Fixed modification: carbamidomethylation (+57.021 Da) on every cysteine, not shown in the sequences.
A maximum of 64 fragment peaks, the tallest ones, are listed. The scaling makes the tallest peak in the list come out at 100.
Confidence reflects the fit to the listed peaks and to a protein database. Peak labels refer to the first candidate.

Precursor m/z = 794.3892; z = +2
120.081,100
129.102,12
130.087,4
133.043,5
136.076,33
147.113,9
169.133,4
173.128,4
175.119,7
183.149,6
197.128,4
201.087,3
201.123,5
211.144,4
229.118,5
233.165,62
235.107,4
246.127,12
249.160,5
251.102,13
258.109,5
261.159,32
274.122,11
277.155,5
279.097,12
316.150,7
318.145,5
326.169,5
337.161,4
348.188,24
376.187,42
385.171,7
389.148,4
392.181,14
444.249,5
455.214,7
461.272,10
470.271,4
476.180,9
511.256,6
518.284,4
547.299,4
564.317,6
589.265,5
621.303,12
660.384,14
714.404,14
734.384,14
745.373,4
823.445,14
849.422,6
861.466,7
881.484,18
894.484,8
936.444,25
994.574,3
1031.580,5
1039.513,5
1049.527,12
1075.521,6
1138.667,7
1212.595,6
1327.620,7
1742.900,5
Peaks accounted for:
m/z 147.11: y1+
m/z 348.19: y3+
m/z 461.27: y4+
m/z 621.30: y5+
m/z 734.38: y6+
m/z 849.42: y7+
m/z 936.44: y8+
m/z 1049.53: y9+
m/z 1212.60: y10+
m/z 261.16: b2+
m/z 376.19: b3+
m/z 1327.62: b11+
m/z 129.10: y1-H2O+
m/z 130.09: y1-NH3+
m/z 444.25: y4-NH3+
m/z 233.17: a2+
m/z 173.13: LS-CO internal
m/z 201.12: LS internal
m/z 229.12: LD internal
m/z 246.13: LC-CO internal
m/z 249.16: YL-CO internal
m/z 251.10: DY-CO internal
m/z 274.12: LC internal
m/z 277.16: YL internal
m/z 279.10: DY internal
m/z 316.15: LSD internal
m/z 389.15: DLC internal
m/z 392.18: LDY internal
m/z 476.18: SDLC internal
m/z 120.08: Imm-F
m/z 133.04: Imm-C(cam)
m/z 136.08: Imm-Y
Peptide: FLDYLSDLCISNK
Confidence: near certain, 99%
Mods: only the fixed ones
Precursor error: -0.8 ppm
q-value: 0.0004

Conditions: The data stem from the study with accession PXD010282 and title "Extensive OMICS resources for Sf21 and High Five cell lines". The study covers Spodoptera frugiperda and Trichoplusia ni. Protease used: trypsin. The software merged each recognised isotope cluster into one peak at charge 1.